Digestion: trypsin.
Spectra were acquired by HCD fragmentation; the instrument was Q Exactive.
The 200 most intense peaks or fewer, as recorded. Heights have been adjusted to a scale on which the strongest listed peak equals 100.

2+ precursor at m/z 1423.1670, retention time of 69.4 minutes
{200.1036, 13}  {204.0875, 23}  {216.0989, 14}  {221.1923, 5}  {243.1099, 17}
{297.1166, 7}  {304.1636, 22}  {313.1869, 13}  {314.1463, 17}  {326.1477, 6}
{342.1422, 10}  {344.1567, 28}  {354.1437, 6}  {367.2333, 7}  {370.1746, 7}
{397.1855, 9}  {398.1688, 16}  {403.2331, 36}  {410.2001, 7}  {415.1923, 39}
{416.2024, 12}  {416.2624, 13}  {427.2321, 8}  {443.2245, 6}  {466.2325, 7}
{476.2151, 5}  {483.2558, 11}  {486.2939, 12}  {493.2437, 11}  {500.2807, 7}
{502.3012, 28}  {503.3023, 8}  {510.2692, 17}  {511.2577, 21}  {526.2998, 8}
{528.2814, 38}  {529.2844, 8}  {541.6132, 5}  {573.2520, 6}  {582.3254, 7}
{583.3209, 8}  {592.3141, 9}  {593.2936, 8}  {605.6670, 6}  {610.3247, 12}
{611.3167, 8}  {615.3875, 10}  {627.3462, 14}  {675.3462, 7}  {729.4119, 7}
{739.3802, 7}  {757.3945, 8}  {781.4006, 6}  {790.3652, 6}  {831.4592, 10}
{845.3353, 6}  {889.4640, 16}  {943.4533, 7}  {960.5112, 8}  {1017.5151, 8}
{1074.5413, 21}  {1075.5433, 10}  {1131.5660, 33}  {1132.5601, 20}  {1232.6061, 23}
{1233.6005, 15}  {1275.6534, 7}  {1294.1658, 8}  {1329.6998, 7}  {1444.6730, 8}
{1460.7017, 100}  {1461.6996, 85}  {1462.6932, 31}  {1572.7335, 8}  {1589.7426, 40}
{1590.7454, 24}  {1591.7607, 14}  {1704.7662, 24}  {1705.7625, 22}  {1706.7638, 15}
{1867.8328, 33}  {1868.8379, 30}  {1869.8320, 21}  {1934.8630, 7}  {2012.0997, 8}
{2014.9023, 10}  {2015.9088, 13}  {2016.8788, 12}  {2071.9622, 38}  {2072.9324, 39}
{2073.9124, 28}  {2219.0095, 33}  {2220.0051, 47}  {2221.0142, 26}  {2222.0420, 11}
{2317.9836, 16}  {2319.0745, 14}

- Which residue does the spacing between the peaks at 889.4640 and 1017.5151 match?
  The match is glutamine (Q): gap 128.0511, residue mass 128.0586.

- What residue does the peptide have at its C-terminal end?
  R (arginine).

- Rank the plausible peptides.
  TNQALVFGFYDEPMTGGQC[+57.0215]NLVVER
Probability: 98%

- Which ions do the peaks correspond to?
  200.1036: int(QA), 216.0989: b2, 243.1099: int(NQ), 304.1636: y2, 313.1869: int(QAL), 314.1463: int(NQA), 326.1477: b3-H2O, 344.1567: b3, 397.1855: b4-H2O, 398.1688: b4-NH3, 403.2331: y3, 415.1923: b4, 427.2321: int(NQAL), 500.2807: a5, 502.3012: y4, 503.3023: y4 isotope, 510.2692: b5-H2O, 511.2577: b5-NH3, 528.2814: b5, 529.2844: b5 isotope, 610.3247: b6-NH3, 615.3875: y5, 627.3462: b6, 757.3945: b7-NH3, 889.4640: y7, 960.5112: b9-H2O, 1017.5151: y8, 1074.5413: y9, 1075.5433: y9 isotope, 1131.5660: y10, 1132.5601: y10 isotope, 1232.6061: y11, 1233.6005: y11 isotope, 1460.7017: y13, 1461.6996: y13 isotope, 1462.6932: y13 2nd isotope, 1572.7335: y14-NH3, 1589.7426: y14, 1590.7454: y14 isotope, 1591.7607: y14 2nd isotope, 1704.7662: y15, 1705.7625: y15 isotope, 1706.7638: y15 2nd isotope, 1867.8328: y16, 1868.8379: y16 isotope, 1869.8320: y16 2nd isotope, 2014.9023: y17, 2015.9088: y17 isotope, 2071.9622: y18, 2219.0095: y19, 2220.0051: y19 isotope, 2221.0142: y19 2nd isotope

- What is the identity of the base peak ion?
  That peak, m/z 1460.7017, is y13: the last 13 residues (PMTGGQCNLVVER), charge 1+.

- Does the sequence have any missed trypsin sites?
  There are none.